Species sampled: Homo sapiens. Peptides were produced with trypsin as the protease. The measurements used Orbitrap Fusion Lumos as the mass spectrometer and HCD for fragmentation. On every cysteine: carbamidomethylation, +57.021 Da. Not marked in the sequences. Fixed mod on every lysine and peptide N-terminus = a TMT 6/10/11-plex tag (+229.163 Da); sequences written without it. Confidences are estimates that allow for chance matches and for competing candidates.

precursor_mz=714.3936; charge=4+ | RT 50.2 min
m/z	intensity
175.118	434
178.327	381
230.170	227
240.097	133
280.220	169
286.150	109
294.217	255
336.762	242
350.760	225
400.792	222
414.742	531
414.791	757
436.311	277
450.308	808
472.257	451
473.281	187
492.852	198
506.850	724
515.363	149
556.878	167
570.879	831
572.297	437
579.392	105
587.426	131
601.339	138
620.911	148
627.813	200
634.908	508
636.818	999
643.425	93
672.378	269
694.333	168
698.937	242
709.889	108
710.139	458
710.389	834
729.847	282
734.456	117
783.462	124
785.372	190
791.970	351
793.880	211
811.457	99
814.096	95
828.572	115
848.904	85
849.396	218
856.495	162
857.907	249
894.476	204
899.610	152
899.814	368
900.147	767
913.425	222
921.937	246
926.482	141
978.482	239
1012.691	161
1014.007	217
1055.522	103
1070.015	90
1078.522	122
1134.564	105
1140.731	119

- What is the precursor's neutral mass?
  Neutral mass = 4 × (m/z − 1.00728) = 2853.545 Da.

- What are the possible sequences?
  KIQALQQQADEAEDRAQGLQR (confidence 99%)

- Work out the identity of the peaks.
  175.118 y1+, 230.170 tag ion, 286.150 y2-NH3+, 294.217 b1++, 350.760 b2++, 414.742 y7++, 414.791 b3++, 450.308 b4++, 472.257 y8++, 473.281 y4+, 506.850 b5++, 570.879 b6++, 572.297 y10++, 587.426 b1+, 601.339 y5+, 627.813 y11-H2O++, 634.908 b7++, 636.818 y11++, 672.378 y6+, 694.333 y12++, 698.937 b8++, 709.889 parent-H2O++++, 710.139 parent-NH3++++, 710.389 parent-NH3++++ 13C, 729.847 y13++, 734.456 b9++, 783.462 b10-NH3++, 785.372 y14-NH3++, 791.970 b10++, 793.880 y14++, 811.457 y7-NH3+, 828.572 b3+, 848.904 y15-H2O++, 849.396 y15-NH3++, 856.495 b11++, 857.907 y15++, 899.610 b4+, 913.425 y16-NH3++, 921.937 y16++, 926.482 y8-NH3+, 978.482 y17++, 1012.691 b5+, 1014.007 y18++, 1055.522 y9-NH3+, 1134.564 y20++

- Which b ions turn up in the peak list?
  b1, b2, b3, b4, b5, b6, b7, b8, b9, b10 and b11.

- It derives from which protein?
  Tropomyosin alpha-4 chain (TPM4, P67936), residues 13 to 33.

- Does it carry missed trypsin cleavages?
  Uncut after K1 and R15; total 2.